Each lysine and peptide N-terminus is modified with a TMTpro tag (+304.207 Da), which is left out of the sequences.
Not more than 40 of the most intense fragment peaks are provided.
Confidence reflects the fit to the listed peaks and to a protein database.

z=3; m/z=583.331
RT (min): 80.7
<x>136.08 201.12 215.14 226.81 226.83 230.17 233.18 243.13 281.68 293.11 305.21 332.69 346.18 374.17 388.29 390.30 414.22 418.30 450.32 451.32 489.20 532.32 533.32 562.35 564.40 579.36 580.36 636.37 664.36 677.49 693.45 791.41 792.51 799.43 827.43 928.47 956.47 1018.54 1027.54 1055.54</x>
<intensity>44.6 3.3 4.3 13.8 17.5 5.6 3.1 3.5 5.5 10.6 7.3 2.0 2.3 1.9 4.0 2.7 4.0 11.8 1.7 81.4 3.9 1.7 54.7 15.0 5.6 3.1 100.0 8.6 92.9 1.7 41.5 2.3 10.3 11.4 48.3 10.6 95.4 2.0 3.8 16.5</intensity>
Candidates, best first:
* LDMYEVIEK: firm
Modified residues: only the fixed ones; Molecular formula: C67[13C]14H132N12[15N]4O23S; Calculated mass: 1746.9723 Da; Explained intensity: 90%; Protein: DUF2796 domain-containing protein (Bd1110, Q6MNX0); Protein positions: 95-103; Organism: Bdellovibrio bacteriovorus; Observed mass: 1746.971 Da
Interpreted peaks: 580.36 (y2+), 956.47 (b5+), 664.36 (b3+), 451.32 (y1+), 533.32 (b2+), 827.43 (b4+), 136.08 (Y immonium), 693.45 (y3+), 1055.54 (b6+), 562.35 (y2-H2O+), 418.30 (b1+), 799.43 (a4+), 928.47 (a5+), 293.11 (internal YE), 792.51 (y4+), 636.37 (a3+), 305.21 (whole tag), 281.68 (y2-H2O++), 215.14 (internal IE-CO), 1027.54 (a6+), 243.13 (internal IE), 390.30 (a1+)

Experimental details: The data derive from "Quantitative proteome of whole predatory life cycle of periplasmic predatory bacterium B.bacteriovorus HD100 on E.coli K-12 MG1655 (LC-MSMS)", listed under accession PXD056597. The biological material was derived from Bdellovibrio bacteriovorus HD100. Recorded for this sample: strain: HD100 and K-12 MG1655; material: cell pellet; genotype: wild type; medium: Ca/HEPES buffer. Protease: trypsin. The peptides were measured on Orbitrap Fusion Lumos.